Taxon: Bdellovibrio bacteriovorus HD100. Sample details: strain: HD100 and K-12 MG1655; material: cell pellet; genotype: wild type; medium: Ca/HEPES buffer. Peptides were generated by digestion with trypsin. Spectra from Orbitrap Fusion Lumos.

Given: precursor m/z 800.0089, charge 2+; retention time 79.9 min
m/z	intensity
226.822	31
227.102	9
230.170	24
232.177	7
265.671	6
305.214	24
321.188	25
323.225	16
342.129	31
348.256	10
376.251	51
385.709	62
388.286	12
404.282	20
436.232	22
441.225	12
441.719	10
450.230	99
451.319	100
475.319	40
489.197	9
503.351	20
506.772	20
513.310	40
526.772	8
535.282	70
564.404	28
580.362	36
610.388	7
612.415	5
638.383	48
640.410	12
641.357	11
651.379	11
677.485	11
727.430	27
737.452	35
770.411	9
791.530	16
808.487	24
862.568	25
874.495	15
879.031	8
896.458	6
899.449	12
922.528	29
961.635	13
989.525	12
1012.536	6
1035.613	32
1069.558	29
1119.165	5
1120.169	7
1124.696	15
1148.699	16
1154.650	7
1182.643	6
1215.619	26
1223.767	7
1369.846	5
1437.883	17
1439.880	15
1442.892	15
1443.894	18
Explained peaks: y1 +K(+304.21) at 451.319, y2 +I at 564.404, y3 +L at 677.485, y4 +N at 791.530, y5 +A at 862.568, y6 +V at 961.635, y7 +Y at 1124.696, y8 +V at 1223.767, b1 +(+304.21)-A at 376.251, b2 +V at 475.319, b3 +Y at 638.383, b4 +V at 737.452, b5 +A at 808.487, b6 +N at 922.528, b7 +L at 1035.613, b8 +I at 1148.699, a1 at 348.256, a3 at 610.388, cleaved tag at 305.214
Hits:
* (+304.21)-AVYVANLIK(+304.21) | 0.99
PTMs: a TMTpro tag on the N-terminus and a TMTpro tag on K9; Formula: C63[13C]14H129N13[15N]4O18; Theoretical neutral mass: 1598.0053 Da; Matched intensity: 38%; Protein's organism: Bdellovibrio bacteriovorus
Apparently also in the isolation window: (+304.21)-AHQEELGIPEDFFEK(+304.21) (3+, m/z 799.76): b2 at 513.310, y2 at 580.362, y3 at 727.430, b4 at 770.411, y4 at 874.495, b5 at 899.449, y5 at 989.525, b6 at 1012.536, b7 at 1069.558, b8 at 1182.643, y7 at 1215.619